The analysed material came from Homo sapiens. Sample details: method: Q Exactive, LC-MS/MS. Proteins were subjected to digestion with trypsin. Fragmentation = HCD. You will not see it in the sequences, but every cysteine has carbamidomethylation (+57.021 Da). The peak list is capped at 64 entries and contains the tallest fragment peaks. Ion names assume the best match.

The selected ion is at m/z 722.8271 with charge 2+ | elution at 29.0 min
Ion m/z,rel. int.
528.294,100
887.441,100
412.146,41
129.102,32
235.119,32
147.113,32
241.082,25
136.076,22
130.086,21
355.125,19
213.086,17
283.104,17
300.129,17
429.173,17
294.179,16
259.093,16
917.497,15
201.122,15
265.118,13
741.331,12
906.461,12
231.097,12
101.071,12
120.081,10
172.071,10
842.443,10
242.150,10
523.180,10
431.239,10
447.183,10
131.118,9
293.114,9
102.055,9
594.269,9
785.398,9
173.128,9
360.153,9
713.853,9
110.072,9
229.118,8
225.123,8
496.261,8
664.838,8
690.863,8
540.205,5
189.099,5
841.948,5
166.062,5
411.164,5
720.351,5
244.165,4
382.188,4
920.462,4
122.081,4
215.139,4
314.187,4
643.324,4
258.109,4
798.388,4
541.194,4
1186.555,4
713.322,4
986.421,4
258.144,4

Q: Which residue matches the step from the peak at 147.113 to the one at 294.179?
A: The spacing of 147.066 matches phenylalanine (F), whose residue mass is 147.068.

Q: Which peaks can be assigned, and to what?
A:
101.071,immonium Q
102.055,a1
110.072,immonium H
120.081,immonium F
129.102,y1-H2O
130.086,y1-NH3
147.113,y1
172.071,internal-NG
213.086,internal-DP
231.097,a2
235.119,internal-PH
241.082,b2-H2O
259.093,b2
294.179,y2
300.129,internal-NGQ
355.125,b3-H2O
360.153,internal-PFD
382.188,internal-PHF
412.146,b4-H2O
429.173,internal-ENGQ
431.239,y3
528.294,y4
540.205,b5-H2O
541.194,b5-NH3
594.269,internal-PFDPH
643.324,y5
741.331,internal-PFDPHF
887.441,y7
1186.555,y10

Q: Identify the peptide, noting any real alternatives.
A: EENGQPFDPHFK (confident)

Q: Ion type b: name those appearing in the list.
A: b2.

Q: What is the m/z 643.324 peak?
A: Ion y5 is the peak at m/z 643.324: the last 5 residues (DPHFK), charge 1+.